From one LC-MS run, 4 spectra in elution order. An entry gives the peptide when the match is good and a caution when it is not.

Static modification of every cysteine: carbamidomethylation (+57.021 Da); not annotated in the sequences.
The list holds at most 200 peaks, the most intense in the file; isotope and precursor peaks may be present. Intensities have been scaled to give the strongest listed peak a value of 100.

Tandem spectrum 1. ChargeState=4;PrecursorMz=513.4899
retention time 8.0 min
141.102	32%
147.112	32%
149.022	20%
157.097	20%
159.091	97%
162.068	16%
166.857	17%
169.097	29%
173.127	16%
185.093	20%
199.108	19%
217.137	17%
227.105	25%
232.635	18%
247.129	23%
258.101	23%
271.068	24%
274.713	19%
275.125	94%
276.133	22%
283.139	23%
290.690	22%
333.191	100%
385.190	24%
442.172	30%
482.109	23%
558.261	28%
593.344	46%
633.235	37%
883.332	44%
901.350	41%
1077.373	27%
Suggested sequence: HHSDSSYSPANFQFLWK
Estimated confidence: 90%
Molecular formula: C95H127N25O27; Error: -1.4 ppm; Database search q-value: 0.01; Observed mass: 2049.930 Da
Ion assignments: 141.102 (int. PA-CO); 147.112 (y(1)); 157.097 (int. SP-CO); 159.091 (Imm-W); 169.097 (int. PA); 185.093 (int. SP); 247.129 (a(2)); 275.125 (b(2)); 276.133 (int. FQ); 283.139 (int. PAN); 333.191 (y(2)); 442.172 (b(8)-H2O^2); 593.344 (y(4)); 633.235 (b(6)-H2O); 883.332 (b(8)-H2O); 901.350 (b(8))

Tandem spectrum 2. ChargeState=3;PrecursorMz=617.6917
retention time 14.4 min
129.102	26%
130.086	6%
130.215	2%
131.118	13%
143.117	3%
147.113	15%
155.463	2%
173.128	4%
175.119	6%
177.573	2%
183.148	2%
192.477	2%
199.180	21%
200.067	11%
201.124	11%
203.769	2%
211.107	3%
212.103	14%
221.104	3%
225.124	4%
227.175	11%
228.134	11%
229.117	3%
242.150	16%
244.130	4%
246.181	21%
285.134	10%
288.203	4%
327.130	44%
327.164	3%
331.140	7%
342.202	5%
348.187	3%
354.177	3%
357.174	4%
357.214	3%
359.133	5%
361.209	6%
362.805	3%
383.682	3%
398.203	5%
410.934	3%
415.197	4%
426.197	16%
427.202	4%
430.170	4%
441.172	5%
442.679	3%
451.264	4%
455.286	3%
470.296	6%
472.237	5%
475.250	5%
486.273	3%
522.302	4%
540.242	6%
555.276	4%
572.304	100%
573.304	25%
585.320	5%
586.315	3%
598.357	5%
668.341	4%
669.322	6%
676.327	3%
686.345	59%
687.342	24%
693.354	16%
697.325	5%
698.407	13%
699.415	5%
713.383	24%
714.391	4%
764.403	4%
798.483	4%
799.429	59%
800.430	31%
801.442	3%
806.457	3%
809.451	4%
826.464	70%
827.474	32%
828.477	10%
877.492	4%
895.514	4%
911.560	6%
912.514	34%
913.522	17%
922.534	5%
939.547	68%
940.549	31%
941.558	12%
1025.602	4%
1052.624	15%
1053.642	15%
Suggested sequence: LQDKLDILILNPNDVK
Estimated confidence: 99%
Molecular formula: C83H143N21O26; Error: +1.1 ppm; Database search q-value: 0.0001; Observed mass: 1850.053 Da
Ion assignments: 129.102 (y(1)-H2O); 130.086 (y(1)-NH3); 147.113 (y(1)); 199.180 (int. IL-CO); 201.124 (int. LD-CO); 212.103 (int. NP); 225.124 (b(2)-NH3); 227.175 (int. IL); 228.134 (int. LN); 229.117 (int. LD); 242.150 (b(2)); 244.130 (int. DK); 246.181 (y(2)); 327.130 (int. PND); 342.202 (int. LDI); 348.187 (b(6)-H2O^2); 357.174 (b(3)); 357.214 (int. DKL); 361.209 (y(3)); 426.197 (int. PNDV); 427.202 (int. PNDV isotope); 441.172 (int. NPND); 455.286 (int. LDIL); 470.296 (int. KLDI); 472.237 (int. DKLD); 475.250 (y(4)); 555.276 (y(5)-NH3); 572.304 (y(5)); 573.304 (y(5) isotope); 598.357 (b(5)); 668.341 (y(6)-H2O); 669.322 (y(6)-NH3); 686.345 (y(6)); 687.342 (y(6) isotope); 713.383 (b(6)); 714.391 (b(6) isotope); 799.429 (y(7)); 800.430 (y(7) isotope); 826.464 (b(7)); 827.474 (b(7) isotope); 828.477 (b(7) 2nd isotope); 911.560 (a(8)); 912.514 (y(8)); 913.522 (y(8) isotope); 939.547 (b(8)); 940.549 (b(8) isotope); 941.558 (b(8) 2nd isotope); 1025.602 (y(9)); 1052.624 (b(9))

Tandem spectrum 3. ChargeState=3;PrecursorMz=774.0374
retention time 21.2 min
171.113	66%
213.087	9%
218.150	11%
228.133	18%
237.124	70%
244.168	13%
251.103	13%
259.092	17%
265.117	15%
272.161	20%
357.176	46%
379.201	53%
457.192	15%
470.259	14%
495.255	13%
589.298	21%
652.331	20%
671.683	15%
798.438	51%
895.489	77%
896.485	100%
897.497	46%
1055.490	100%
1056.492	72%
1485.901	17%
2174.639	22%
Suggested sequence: GLTYDCGGLSLKPADYMVTMK
Estimated confidence: 60%
Also possible: none of these (confidence 40%)
Observed mass: 2319.090 Da
Ion assignments: 171.113 (b(2)); 228.133 (int. GGL); 244.168 (a(3)); 272.161 (b(3)); 379.201 (y(3)); 1055.490 (y(9)); 1056.492 (y(9) isotope)

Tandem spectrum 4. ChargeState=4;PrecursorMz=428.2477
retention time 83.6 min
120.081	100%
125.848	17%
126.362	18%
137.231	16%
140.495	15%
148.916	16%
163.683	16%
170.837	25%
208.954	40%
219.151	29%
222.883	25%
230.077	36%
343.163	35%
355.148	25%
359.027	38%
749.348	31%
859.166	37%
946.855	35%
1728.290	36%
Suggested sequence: DNLIAVFVDHGLLRK
Estimated confidence: 60%
Also possible: none of these (confidence 40%)
Observed mass: 1708.962 Da
Ion assignments: 120.081 (Imm-F); 230.077 (b(2)); 343.163 (b(3))

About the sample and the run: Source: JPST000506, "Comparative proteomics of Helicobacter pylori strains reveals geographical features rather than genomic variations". Recorded for this sample: organism: Helicobacter pylori. Proteins were cut into peptides with trypsin.